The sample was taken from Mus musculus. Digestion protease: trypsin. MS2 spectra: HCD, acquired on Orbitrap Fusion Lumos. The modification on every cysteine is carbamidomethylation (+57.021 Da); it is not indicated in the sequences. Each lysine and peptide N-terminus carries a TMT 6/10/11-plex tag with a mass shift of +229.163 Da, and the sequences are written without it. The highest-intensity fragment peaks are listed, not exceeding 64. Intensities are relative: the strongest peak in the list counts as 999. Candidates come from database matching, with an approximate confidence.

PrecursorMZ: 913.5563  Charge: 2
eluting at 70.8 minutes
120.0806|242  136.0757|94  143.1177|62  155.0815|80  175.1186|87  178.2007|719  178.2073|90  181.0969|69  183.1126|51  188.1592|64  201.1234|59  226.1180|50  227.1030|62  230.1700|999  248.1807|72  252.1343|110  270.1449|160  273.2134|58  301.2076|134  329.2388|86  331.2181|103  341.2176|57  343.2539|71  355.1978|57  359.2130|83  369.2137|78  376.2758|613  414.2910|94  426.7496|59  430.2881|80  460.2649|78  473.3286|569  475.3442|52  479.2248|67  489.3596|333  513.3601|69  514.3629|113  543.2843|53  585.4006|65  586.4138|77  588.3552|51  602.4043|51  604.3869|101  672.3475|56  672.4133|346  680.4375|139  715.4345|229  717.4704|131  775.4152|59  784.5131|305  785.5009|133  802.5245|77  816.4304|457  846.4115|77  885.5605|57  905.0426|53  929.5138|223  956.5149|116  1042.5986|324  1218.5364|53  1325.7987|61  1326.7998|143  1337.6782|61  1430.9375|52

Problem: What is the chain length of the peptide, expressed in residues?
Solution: 12 residues long.

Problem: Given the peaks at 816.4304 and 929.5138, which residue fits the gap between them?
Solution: Taking the difference yields 113.0834, in agreement with leucine or isoleucine (L/I), residue mass 113.0841.

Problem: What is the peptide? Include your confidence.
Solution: ETLQDLLPTLPK [99%]

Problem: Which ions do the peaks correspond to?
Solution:
| m/z | ion |
|---|---|
| 230.17 | cleaved tag |
| 331.22 | a1 |
| 359.21 | b1 |
| 376.28 | y1 |
| 460.26 | b2 |
| 473.33 | y2 |
| 586.41 | y3 |
| 784.51 | y5 |
| 816.43 | b5 |
| 905.04 | prec-NH3++ |
| 929.51 | b6 |
| 1042.60 | b7 |
Likely co-fragmented peptide: FLPGAHVFPGGVLDAADSSPDWVR (3+), giving y1 175.12, y5 672.35, b5 715.43, y7 846.41, y11 1218.54